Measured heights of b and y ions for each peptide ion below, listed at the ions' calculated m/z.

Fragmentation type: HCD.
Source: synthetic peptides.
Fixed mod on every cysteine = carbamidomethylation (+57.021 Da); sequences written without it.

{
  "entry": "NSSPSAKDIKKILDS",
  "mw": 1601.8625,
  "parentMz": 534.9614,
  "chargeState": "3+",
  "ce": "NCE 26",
  "MZ": [106.0499,202.0822,221.0768,289.1143,334.1609,352.2211,408.7631,466.2766,514.7722,530.3240,565.8426,575.3399,609.3586,635.3617,657.8850,691.9037,701.4010,703.4349,744.9171,749.4172,787.3581],
  "rel_int": [5,39,4,5,1,1,50,2,1,1,2,2,4,1,100,3,86,3,30,2,11],
  "ion": ["y1","b2","y2","b3","y3","y6²⁺","y7²⁺","y8²⁺","b10²⁺","y9²⁺","y10²⁺","y5","y11²⁺","b12²⁺","y12²⁺","b13²⁺","y13²⁺","y6","y14²⁺","b14²⁺","b8"]
}

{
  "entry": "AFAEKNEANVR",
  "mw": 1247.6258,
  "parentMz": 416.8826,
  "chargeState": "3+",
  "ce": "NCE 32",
  "MZ": [175.1190,219.1128,274.1874,290.1499,388.2303,415.7276,459.2674,480.2489,515.7675,588.3100,589.3016,702.3529,790.3730,830.4479,959.4905],
  "rel_int": [17,27,7,1,21,45,38,9,29,42,17,100,1,29,6],
  "ion": ["y1","b2","y2","b3","y3","y7²⁺","y4","y8²⁺","y9²⁺","y5","y10²⁺","y6","b7","y7","y8"]
}

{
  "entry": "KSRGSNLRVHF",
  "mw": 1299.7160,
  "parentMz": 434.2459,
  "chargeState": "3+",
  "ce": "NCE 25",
  "MZ": [166.0863,303.1452,372.2116,402.2136,450.2621,465.2512,499.7963,558.3147,568.3258,586.8178,671.3987],
  "rel_int": [31,3,1,1,7,1,8,2,100,20,1],
  "ion": ["y1","y2","b7²⁺","y3","b8²⁺","y8²⁺","b9²⁺","y4","b10²⁺","y10²⁺","y5"]
}

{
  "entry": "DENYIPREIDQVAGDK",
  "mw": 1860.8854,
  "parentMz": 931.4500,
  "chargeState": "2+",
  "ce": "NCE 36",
  "MZ": [147.1128,245.0768,262.1397,319.1612,359.1198,390.1983,489.2667,522.1830,614.3200,617.3253,635.2672,670.8621,687.3203,732.3522,752.3937,800.8837,809.4152,845.4363,873.9365,888.4210,974.4789,1017.4636,1130.5476,1227.6328,1245.5746,1340.7168,1373.6332,1472.7015,1503.7802,1543.7388,1600.7601,1715.7871],
  "rel_int": [51,46,39,76,100,89,16,50,16,17,7,3,1,7,5,1,9,2,9,4,3,10,19,45,82,7,32,10,3,7,4,5],
  "ion": ["y1","b2","y2","y3","b3","y4","y5","b4","y11²⁺","y6","b5","y12²⁺","b11²⁺","y7","y13²⁺","b14²⁺","y14²⁺","y8","y15²⁺","b7","y9","b8","b9","y11","b10","y12","b11","b12","y13","b13","b14","b15"]
}

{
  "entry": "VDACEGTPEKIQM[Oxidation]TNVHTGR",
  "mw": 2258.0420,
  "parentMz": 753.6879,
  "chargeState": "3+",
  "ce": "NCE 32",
  "MZ": [215.1026,232.1404,285.1613,286.1397,333.1881,446.1704,470.2470,569.3154,575.2130,586.7957,650.8431,683.3583,763.8908,784.4060,814.4147,842.9254,907.4467,931.4414,987.4620,1014.4617,1022.9806,1059.5000,1080.4940,1172.5841,1526.7744],
  "rel_int": [53,7,7,23,14,7,25,8,4,3,18,11,100,17,16,52,46,10,23,4,14,19,11,13,3],
  "ion": ["b2","y2","y5²⁺","b3","y3","b4","y4","y5","b5","y10²⁺","y11²⁺","y6","y13²⁺","y7","y14²⁺","y15²⁺","y16²⁺","y8","y17²⁺","b18²⁺","y18²⁺","y9","y19²⁺","y10","y13"]
}

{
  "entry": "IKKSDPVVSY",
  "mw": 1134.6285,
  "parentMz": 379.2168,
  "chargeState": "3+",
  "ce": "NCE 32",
  "MZ": [182.0812,242.1863,269.1132,286.6738,335.2001,384.7343,434.2686,457.3133,572.3402,669.3930,768.4614,867.5298],
  "rel_int": [100,7,22,4,8,15,2,4,16,6,25,2],
  "ion": ["y1","b2","y2","b5²⁺","b6²⁺","b7²⁺","b8²⁺","b4","b5","b6","b7","b8"]
}

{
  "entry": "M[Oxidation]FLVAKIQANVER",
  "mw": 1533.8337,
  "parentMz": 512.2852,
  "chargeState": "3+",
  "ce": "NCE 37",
  "MZ": [175.1190,295.1111,304.1616,403.2299,408.1952,479.2774,514.7960,517.2729,564.3302,588.3100,620.8723,716.3686,829.4526,957.5476,1028.5847,1127.6531],
  "rel_int": [53,22,11,9,20,24,25,21,14,61,8,100,90,18,27,3],
  "ion": ["y1","b2","y2","y3","b3","y8²⁺","y9²⁺","y4","y10²⁺","y5","y11²⁺","y6","y7","y8","y9","y10"]
}

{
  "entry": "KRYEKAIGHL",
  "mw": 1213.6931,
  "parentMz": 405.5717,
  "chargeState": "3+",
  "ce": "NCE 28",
  "MZ": [132.1019,220.1368,269.1608,285.2033,289.1583,319.7029,326.1823,353.2057,388.7243,439.2664,445.2664,448.2667,473.7771,510.3035,542.3065,543.8063,577.3093,638.3984,705.4042,776.4413,889.5254,930.5043,946.5469],
  "rel_int": [32,2,71,13,5,6,100,31,25,56,4,9,4,70,60,6,83,10,19,10,5,2,11],
  "ion": ["y1","y4²⁺","y2","b2","b4²⁺","y6²⁺","y3","b5²⁺","b6²⁺","y4","b7²⁺","b3","b8²⁺","y5","b9²⁺","y9²⁺","b4","y6","b5","b6","b7","y8","b8"]
}

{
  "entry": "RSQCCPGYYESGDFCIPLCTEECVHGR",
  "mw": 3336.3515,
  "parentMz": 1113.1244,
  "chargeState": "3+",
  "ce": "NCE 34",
  "MZ": [175.1190,232.1404,369.1993,468.2677,505.2026,532.2296,574.2346,586.7343,628.2984,679.3030,692.2603,757.3410,846.3345,886.3836,987.4313,1009.3978,1147.4619,1172.4612,1260.5460,1301.5038,1357.5988,1470.6827,1560.5842,1630.7135,1707.6526],
  "rel_int": [6,11,11,4,4,6,6,3,14,13,24,12,12,10,16,34,23,15,11,15,100,8,15,3,3],
  "ion": ["y1","y2","y3","y4","b8²⁺","b4","y9²⁺","b9²⁺","y5","y11²⁺","b5","y6","b7","y7","y8","b8","y9","b9","y10","b10","y11","y12","b13","y13","b14"]
}